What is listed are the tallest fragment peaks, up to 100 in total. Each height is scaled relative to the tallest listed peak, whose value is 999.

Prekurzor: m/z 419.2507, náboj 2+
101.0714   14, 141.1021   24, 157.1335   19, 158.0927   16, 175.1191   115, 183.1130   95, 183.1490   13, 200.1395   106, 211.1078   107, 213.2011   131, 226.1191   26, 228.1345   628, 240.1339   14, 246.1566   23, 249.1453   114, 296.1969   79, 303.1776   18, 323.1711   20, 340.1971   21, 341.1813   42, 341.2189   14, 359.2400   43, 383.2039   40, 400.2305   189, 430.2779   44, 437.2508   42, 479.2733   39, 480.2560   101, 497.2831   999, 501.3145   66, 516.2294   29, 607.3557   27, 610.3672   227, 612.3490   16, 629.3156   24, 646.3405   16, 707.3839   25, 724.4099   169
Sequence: INIPPQR (confidence 90%)
Modified residues: none | Chemical formula: C37H64N12O10 | Theoretical neutral mass: 836.4868 Da | Share of listed intensity explained: 79% | Cleavages seen: 6 of 6 | Stretches of unproven order: none
Matched peaks:
- y1, 175.12
- y2, 303.18
- y3, 400.23
- y4, 497.28
- y4^2, 249.15
- y5, 610.37
- y6, 724.41
- b2, 228.13
- b3, 341.22
- y1-NH3, 158.09
- y3-NH3, 383.20
- y4-H2O, 479.27
- y4-NH3, 480.26
- y6-NH3, 707.38
- b2-NH3, 211.11
- a2, 200.14
- internal-PQ, 226.12
- internal-PPQ, 323.17
- immonium Q, 101.07
Probably co-isolated: KEEELQAALAR, charge 3, m/z 419.90; its peaks: y2 246.16, y3 359.24, y4 430.28, y5 501.31, b4 516.23, b5 629.32

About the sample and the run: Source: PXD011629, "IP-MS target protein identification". Sample details: material: SDS-PAGE gel band of immunoprecipitate; treatment: immunoprecipitation with monoclonal antibody; extract: antibody pull-down, in-gel digest. Peptides were generated by digestion with trypsin. Precursors were fragmented using HCD.